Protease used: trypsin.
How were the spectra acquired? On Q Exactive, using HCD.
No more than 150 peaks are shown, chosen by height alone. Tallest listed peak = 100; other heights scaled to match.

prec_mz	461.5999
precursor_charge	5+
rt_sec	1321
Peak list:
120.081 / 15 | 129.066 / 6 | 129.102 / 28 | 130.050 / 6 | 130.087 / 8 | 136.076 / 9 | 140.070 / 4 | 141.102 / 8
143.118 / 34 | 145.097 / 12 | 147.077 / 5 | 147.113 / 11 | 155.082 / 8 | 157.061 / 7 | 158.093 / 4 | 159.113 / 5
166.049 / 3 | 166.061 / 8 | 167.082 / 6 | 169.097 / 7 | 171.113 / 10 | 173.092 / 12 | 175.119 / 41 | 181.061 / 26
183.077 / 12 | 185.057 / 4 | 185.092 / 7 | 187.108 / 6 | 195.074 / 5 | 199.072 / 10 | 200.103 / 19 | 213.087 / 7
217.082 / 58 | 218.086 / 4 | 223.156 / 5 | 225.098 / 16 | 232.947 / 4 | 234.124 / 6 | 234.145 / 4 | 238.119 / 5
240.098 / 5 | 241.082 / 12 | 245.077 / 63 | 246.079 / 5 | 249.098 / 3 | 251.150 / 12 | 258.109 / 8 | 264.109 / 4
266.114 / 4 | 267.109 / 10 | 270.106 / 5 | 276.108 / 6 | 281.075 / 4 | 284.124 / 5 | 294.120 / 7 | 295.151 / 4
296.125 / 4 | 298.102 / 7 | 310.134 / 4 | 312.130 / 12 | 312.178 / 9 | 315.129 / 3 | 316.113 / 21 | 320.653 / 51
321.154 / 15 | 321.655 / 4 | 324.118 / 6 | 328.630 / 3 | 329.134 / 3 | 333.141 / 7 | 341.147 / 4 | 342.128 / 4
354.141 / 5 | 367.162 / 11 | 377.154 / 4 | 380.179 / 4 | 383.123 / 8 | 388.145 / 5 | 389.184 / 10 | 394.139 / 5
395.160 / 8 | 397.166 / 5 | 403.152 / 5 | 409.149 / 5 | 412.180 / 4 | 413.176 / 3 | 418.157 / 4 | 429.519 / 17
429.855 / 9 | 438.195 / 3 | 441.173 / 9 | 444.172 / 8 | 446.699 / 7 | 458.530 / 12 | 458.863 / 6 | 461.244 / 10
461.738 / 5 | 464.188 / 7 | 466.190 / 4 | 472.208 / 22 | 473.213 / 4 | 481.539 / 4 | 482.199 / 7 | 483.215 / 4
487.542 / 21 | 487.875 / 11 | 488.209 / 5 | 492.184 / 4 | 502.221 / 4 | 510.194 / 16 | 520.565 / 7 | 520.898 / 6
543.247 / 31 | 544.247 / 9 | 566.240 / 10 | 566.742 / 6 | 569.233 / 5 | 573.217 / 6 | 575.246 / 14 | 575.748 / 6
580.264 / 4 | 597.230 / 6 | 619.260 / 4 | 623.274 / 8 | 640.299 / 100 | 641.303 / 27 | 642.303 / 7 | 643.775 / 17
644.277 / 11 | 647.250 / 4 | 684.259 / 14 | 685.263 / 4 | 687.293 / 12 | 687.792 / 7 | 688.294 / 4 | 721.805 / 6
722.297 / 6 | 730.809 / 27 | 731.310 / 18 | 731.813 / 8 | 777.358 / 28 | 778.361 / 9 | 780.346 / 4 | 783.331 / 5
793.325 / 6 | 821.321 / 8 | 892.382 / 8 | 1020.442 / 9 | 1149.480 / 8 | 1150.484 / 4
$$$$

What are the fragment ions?
- 175.119: y(1)
- 312.178: y(2)
- 472.208: y(3)
- 543.247: y(4)
- 640.299: y(5)
- 320.653: y(5)++
- 777.358: y(6)
- 389.184: y(6)++
- 892.382: y(7)
- 446.699: y(7)++
- 1020.442: y(8)
- 1149.480: y(9)
- 575.246: y(9)++
- 643.775: y(10)++
- 429.519: y(10)+++
- 687.293: y(11)++
- 458.530: y(11)+++
- 730.809: y(12)++
- 487.542: y(12)+++
- 780.346: y(13)++
- 520.565: y(13)+++
- 245.077: b(2)
- 316.113: b(3)
- 444.172: b(4)
- 573.217: b(5)
- 158.093: y(1)-NH3
- 295.151: y(2)-NH3
- 623.274: y(5)-NH3
- 566.240: y(9)-H2O++
- 721.805: y(12)-H2O++
- 722.297: y(12)-NH3++
- 298.102: b(3)-H2O
- 217.082: a(2)
- 141.102: internal-PA-CO
- 143.118: internal-AV-CO
- 145.097: internal-TA-CO
- 155.082: internal-TA-H2O
- 159.113: internal-VS-CO
- 169.097: internal-PA
- 171.113: internal-AV
- 173.092: internal-TA
- 187.108: internal-VS
- 200.103: internal-AQ
- 225.098: internal-SH
- 240.098: internal-QE-H2O
- 249.098: internal-HE-H2O
- 258.109: internal-QE
- 267.109: internal-HE
- 294.120: internal-SSH-H2O
- 312.130: internal-SSH
- 354.141: internal-SHE
- 441.173: internal-SSHE
- 466.190: internal-HPAC(cam)
- 482.199: internal-SHEQ
- 510.194: internal-HEQD
- 218.086: a(2) M+1
- 246.079: b(2) M+1
- 321.154: y(5)++ M+1
- 321.655: y(5)++ M+2
- 429.855: y(10)+++ M+1
- 458.863: y(11)+++ M+1
- 473.213: y(3) M+1
- 487.875: y(12)+++ M+1
- 488.209: y(12)+++ M+2
- 520.898: y(13)+++ M+1
- 544.247: y(4) M+1
- 566.742: y(9)-H2O++ M+1
- 575.748: y(9)++ M+1
- 641.303: y(5) M+1
- 642.303: y(5) M+2
- 644.277: y(10)++ M+1
- 687.792: y(11)++ M+1
- 688.294: y(11)++ M+2
- 731.310: y(12)++ M+1
- 731.813: y(12)++ M+2
- 778.361: y(6) M+1
- 1150.484: y(9) M+1

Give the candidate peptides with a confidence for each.
DEAQETAVSSHEQDHPAC(cam)HR (firm)

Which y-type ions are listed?
y1, y2, y3, y4, y5, y6, y7, y8, y9, y10, y11, y12 and y13.

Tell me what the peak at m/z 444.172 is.
The signal at m/z 444.172 is annotated b(4): the first 4 residues (DEAQ), charge 1+.

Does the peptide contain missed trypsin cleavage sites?
None were missed.